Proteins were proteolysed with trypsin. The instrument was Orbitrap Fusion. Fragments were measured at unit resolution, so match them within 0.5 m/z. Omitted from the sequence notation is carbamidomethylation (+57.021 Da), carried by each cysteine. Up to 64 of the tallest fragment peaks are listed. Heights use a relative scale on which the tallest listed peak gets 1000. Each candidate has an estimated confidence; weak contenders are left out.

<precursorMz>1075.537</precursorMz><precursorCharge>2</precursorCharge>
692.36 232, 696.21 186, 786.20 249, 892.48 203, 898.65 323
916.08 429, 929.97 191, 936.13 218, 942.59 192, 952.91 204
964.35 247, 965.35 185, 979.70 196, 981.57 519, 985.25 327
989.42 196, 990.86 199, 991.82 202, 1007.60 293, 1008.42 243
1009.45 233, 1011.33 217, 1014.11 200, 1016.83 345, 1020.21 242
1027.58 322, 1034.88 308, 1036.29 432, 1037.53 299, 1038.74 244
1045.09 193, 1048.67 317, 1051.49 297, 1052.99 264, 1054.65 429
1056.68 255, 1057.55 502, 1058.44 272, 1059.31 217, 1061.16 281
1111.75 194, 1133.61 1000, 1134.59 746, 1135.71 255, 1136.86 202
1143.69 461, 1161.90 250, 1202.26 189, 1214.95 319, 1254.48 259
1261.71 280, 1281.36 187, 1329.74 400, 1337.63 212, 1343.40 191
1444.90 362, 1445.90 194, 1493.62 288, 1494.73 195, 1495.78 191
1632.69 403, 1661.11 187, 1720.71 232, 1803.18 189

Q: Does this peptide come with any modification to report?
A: No, there is none to report.

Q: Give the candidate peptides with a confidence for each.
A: TSLTDGMDDASSALQNIVLAK
Confidence in the match: secure, 99%

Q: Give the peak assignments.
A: 981.57 y19++, 1143.69 y11, 1632.69 y16, 1329.74 y13, 1444.90 y14, 898.65 y8, 1214.95 y12, 1007.60 b10, 1493.62 b15, 1056.68 y10, 1720.71 b17, 989.42 b10-H2O, 1494.73 b15 isotope, 1445.90 y14 isotope

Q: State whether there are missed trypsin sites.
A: None were missed.

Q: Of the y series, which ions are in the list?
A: y8, y10, y11, y12, y13, y14, y16 and y19.

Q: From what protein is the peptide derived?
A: NAD(P)-binding domain-containing protein (KP509_19G051100, A0A8T2SNV0), residues 336 to 356.

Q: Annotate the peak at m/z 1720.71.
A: The identity of the m/z 1720.71 peak is b17: the first 17 residues (TSLTDGMDDASSALQNI), charge 1+.